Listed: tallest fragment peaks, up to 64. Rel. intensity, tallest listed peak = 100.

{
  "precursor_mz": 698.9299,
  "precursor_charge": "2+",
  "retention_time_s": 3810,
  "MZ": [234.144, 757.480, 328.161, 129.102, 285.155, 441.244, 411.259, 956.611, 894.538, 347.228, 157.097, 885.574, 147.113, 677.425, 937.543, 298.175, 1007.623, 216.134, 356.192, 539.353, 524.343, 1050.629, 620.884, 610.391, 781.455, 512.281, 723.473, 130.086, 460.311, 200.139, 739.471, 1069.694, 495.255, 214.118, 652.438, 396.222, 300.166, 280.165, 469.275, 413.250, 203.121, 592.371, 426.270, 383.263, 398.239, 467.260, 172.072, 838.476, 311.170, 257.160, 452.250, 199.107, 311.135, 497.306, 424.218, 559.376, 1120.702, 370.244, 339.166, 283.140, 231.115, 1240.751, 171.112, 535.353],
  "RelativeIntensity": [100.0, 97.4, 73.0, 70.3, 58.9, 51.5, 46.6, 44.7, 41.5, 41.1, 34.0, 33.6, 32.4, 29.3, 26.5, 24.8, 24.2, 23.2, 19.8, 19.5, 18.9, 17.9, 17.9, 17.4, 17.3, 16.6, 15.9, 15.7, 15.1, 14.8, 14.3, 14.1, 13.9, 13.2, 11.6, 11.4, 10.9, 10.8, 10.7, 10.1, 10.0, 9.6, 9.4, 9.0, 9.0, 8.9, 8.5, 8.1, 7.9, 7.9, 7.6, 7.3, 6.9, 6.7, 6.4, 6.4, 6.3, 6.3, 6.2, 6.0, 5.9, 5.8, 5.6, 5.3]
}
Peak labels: 147.113 (y1) | 234.144 (y2) | 347.228 (y3) | 460.311 (y4) | 559.376 (y5) | 757.480 (y7) | 885.574 (y8) | 956.611 (y9) | 1069.694 (y10) | 535.353 (y10++) | 592.371 (y11++) | 1240.751 (y12) | 620.884 (y12++) | 157.097 (b1) | 214.118 (b2) | 328.161 (b3) | 441.244 (b4) | 512.281 (b5) | 838.476 (b8) | 937.543 (b9) | 469.275 (b9++) | 1050.629 (b10) | 130.086 (y1-NH3) | 216.134 (y2-H2O) | 739.471 (y7-H2O) | 311.135 (b3-NH3) | 424.218 (b4-NH3) | 495.255 (b5-NH3) | 129.102 (a1) | 300.166 (a3) | 413.250 (a4) | 171.112 (int PT-CO) | 172.072 (int GN) | 199.107 (int PT) | 200.139 (int AK) | 280.165 (int PTV-H2O) | 285.155 (int GNL) | 298.175 (int PTV) | 356.192 (int GNLA) | 398.239 (int AKPT) | 411.259 (int PTVI) | 426.270 (int KPTV) | 524.343 (int PTVII)
Putative IDs:
* [+43.0058]-LGNLAKPTVIISK 99%
Modifications: carbamylation on the N-terminus; Precursor mass error: +0.2 ppm; Backbone bonds with an ion: 11 of 12; Protein's organism: Homo sapiens; Measured neutral mass: 1395.845 Da

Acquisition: Sample origin: Homo sapiens. Cleavage enzyme: trypsin. Frag. method: HCD.